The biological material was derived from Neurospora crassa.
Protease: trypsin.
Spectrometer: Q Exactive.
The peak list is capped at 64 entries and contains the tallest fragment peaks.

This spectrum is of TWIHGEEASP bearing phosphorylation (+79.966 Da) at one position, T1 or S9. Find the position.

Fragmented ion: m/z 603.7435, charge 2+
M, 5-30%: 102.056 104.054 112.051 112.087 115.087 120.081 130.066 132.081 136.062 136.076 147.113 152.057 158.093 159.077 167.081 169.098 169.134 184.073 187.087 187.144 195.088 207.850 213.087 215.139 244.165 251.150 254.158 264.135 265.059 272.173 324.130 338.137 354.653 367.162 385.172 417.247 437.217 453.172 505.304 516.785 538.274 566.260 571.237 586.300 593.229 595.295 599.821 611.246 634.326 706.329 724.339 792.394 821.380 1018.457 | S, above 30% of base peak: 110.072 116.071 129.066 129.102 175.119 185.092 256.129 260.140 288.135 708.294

The modification is assigned to S9: TWIHGEEAS[Phospho]P. Putting the modification on S9 matches b2+ at 288.135, b4+ at 538.274 and b6+ at 724.339; putting it on T1 does not.

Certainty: 0.99
Annotated peaks:
  102.056 immonium E
  110.072 immonium H
  116.071 y1+
  185.092 y2-H3PO4+
  195.088 int. HG
  251.150 int. IH
  256.129 y3-H3PO4+
  260.140 a2+
  265.059 y2-H2O+
  288.135 b2+
  324.130 int. HGE
  354.653 y7-H3PO4++
  385.172 y4-H3PO4+
  453.172 int. HGEE
  538.274 b4+
  571.237 y6-H3PO4+
  595.295 b5+
  706.329 b6-H2O+
  708.294 y7-H3PO4+
  724.339 b6+
  821.380 y8-H3PO4+